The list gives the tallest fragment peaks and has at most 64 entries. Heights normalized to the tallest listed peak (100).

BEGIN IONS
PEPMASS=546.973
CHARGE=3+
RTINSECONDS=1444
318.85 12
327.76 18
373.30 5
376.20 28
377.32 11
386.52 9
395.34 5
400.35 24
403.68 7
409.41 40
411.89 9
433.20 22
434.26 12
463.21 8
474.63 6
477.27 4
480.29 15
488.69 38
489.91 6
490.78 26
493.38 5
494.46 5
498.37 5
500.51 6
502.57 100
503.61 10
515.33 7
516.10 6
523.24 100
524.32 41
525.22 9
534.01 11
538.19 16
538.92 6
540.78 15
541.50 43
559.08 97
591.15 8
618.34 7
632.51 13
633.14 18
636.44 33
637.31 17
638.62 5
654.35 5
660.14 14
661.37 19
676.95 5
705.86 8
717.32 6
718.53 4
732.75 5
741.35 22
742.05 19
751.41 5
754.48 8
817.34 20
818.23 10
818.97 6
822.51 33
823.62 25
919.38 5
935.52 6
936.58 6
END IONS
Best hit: [+229.1629]-EGHTYWLFK[+229.1629]
How sure: good, 95%
Share of listed intensity explained: 54%; Bonds covered: 5 of 8; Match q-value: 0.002; Taxon: Homo sapiens; Neutral mass: 1637.897 Da; Residues the ladder does not order: E1-T4
Peaks accounted for: y2 (523.24), b6++ (502.57), b7++ (559.08), y2 isotope (524.32), b5++ (409.41), y3 (636.44), y4 (822.51), y1 (376.20), b5-H2O++ (400.35), b5 (817.34), b4++ (327.76), y3 isotope (637.31), b8++ (632.51), y3++ or b4-H2O++ (318.85), b5 isotope (818.23), y4++ (411.89), y3-H2O (618.34), b4 (654.35)

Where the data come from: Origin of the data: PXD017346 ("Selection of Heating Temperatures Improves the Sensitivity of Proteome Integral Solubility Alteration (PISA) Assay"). The sample comes from Homo sapiens. The study evaluates how the choice of heating temperatures affects the sensitivity of the proteome integral solubility alteration (PISA) thermal shift assay. Human cell line lysate was treated with a ligand (here 10 mM NAD) or control, heated at selected temperatures (52 and 54 °C), and the soluble fractions were compared by TMT-based quantitative proteomics. Recorded for this sample: material: cell line lysate. Proteolytic enzyme: trypsin. Note that the data were acquired on Orbitrap Fusion with CID fragmentation. Fragments were measured at unit resolution, so match them within 0.5 m/z.